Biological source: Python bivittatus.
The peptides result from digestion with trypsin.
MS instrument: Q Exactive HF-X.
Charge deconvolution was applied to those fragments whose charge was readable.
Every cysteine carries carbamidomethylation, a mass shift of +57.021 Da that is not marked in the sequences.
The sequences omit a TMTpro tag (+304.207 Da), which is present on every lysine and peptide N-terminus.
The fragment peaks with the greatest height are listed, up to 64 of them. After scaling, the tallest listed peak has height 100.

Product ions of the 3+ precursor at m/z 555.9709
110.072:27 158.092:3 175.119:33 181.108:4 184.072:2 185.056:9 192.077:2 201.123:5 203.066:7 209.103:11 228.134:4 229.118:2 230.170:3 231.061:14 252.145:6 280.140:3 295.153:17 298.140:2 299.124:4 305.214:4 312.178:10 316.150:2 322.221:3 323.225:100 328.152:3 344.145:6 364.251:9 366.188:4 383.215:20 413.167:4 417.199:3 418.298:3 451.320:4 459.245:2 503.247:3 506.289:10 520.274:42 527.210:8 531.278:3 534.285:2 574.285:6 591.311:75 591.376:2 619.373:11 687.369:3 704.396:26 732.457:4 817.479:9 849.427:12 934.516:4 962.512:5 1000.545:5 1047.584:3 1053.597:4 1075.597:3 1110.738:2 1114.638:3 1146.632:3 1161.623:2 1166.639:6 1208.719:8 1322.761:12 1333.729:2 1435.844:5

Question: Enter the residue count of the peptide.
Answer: It contains 12 residues.

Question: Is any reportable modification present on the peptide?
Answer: No, none.

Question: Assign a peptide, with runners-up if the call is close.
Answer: DDLNSLIAHAHR
Assignment confidence: firm, 99%

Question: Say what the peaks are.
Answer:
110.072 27 imm(H)
158.092 3 y(1)-NH3
175.119 33 y(1)
181.108 4 internal AH-CO
184.072 2 unassigned
185.056 9 unassigned
192.077 2 unassigned
201.123 5 internal SL
203.066 7 unassigned
209.103 11 internal AH
228.134 4 internal LN
229.118 2 internal DL
230.170 3 unassigned
231.061 14 unassigned
252.145 6 unassigned
280.140 3 internal AHA
295.153 17 y(2)-NH3
298.140 2 unassigned
299.124 4 unassigned
305.214 4 tag ion
312.178 10 y(2)
316.150 2 unassigned
322.221 3 unassigned
323.225 100 unassigned
328.152 3 unassigned
344.145 6 unassigned
364.251 9 unassigned
366.188 4 y(3)-NH3
383.215 20 y(3)
413.167 4 unassigned
417.199 3 internal AHAH
418.298 3 unassigned
451.320 4 unassigned
459.245 2 unassigned
503.247 3 y(4)-NH3
506.289 10 unassigned
520.274 42 y(4)
527.210 8 unassigned
531.278 3 unassigned
534.285 2 unassigned
574.285 6 y(5)-NH3
591.311 75 y(5)
591.376 2 unassigned
619.373 11 unassigned
687.369 3 y(6)-NH3
704.396 26 y(6)
732.457 4 unassigned
817.479 9 y(7)
849.427 12 b(5)
934.516 4 a(6)
962.512 5 b(6)
1000.545 5 y(9)-H2O
1047.584 3 unassigned
1053.597 4 unassigned
1075.597 3 b(7)
1110.738 2 unassigned
1114.638 3 unassigned
1146.632 3 b(8)
1161.623 2 unassigned
1166.639 6 unassigned
1208.719 8 unassigned
1322.761 12 unassigned
1333.729 2 unassigned
1435.844 5 unassigned